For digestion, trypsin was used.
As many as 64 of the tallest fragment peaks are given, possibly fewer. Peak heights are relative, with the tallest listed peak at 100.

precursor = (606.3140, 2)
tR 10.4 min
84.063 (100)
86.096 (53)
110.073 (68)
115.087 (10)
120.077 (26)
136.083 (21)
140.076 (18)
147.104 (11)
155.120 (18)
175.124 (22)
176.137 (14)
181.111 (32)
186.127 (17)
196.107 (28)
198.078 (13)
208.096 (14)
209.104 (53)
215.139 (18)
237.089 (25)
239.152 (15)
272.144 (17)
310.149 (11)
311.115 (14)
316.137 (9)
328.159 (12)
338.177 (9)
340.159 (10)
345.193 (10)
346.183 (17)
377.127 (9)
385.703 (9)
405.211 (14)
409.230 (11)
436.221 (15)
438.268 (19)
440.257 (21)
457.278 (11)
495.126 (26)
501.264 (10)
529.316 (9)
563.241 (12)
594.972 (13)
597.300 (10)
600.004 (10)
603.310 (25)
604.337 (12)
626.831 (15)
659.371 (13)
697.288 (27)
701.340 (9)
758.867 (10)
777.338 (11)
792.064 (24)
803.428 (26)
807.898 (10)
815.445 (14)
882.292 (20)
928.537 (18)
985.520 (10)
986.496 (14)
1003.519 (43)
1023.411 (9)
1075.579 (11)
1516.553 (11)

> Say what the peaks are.
y1 +R (175.124) | y5 (659.371) | y7 +GS (803.428) | y9 +TV (1003.519) | b2 +HA (209.104) | b3 +T (310.149) | b4 +V (409.230) | y2-NH3 (272.144) | y9-H2O (985.520) | y9-NH3 (986.496) | a2 (181.111) | precursor-H2O²⁺ (597.300) | imm(L/I) (86.096) | imm(H) (110.073)

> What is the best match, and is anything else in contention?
{"HATVGSAIWNR": "99%"}